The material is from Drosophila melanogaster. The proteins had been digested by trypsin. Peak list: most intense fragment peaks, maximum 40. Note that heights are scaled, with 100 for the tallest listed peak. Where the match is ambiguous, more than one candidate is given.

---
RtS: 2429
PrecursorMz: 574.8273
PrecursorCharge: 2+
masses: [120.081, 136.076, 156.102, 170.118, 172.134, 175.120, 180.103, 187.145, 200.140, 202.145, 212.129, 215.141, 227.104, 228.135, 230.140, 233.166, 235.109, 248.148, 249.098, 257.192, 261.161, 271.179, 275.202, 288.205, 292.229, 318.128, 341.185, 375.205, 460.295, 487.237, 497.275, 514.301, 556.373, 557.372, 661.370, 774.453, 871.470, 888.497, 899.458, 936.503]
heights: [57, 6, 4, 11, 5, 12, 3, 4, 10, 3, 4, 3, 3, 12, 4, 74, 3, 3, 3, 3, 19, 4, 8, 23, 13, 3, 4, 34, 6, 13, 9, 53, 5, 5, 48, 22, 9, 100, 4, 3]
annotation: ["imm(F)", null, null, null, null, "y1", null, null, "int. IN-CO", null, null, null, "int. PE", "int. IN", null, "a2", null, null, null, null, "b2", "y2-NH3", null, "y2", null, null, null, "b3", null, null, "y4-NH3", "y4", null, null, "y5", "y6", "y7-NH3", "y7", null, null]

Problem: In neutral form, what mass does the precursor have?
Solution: Subtract 1.00728 from the m/z and multiply the result by 2: 1147.640 Da.

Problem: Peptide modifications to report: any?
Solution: Modifications to report: none.

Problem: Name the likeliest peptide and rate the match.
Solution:
1. FINLFPEIR | 0.99